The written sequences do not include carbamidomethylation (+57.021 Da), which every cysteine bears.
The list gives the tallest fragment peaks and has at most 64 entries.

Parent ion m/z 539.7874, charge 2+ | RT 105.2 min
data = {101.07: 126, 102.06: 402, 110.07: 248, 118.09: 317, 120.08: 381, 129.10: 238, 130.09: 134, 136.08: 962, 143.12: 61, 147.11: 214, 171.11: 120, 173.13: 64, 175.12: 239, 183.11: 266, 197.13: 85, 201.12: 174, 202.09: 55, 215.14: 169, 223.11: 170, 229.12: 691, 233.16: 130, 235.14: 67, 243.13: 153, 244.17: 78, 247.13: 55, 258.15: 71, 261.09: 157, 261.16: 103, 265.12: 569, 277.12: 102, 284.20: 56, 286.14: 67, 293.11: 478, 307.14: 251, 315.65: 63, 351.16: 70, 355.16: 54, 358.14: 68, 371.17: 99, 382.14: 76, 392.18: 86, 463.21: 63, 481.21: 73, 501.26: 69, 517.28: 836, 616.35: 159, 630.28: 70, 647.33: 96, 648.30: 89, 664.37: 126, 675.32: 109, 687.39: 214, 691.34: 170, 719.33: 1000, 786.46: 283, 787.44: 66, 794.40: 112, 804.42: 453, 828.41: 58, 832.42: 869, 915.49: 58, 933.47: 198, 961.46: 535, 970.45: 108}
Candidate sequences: {"YEVAVPLCK": "90%"}
Mods: only the fixed ones
Calculated monoisotopic mass: 1077.5529 Da
Bond coverage: 6 of 8
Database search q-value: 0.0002
Peak annotations:
102.06	immonium E
129.10	y1-H2O
130.09	y1-NH3
136.08	immonium Y
147.11	y1
265.12	a2
293.11	b2
307.14	y2
371.17	internal PLC
392.18	b3
517.28	y4
616.35	y5
687.39	y6
786.46	y7

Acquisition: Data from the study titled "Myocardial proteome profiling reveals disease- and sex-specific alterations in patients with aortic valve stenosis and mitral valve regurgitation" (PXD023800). The sample derives from Homo sapiens. The sample: run type: pooled QC; method: Q Exactive HF-X, label-free data-dependent acquisition, unfractionated. Protease for the digest: trypsin. Fragmentation mode: HCD.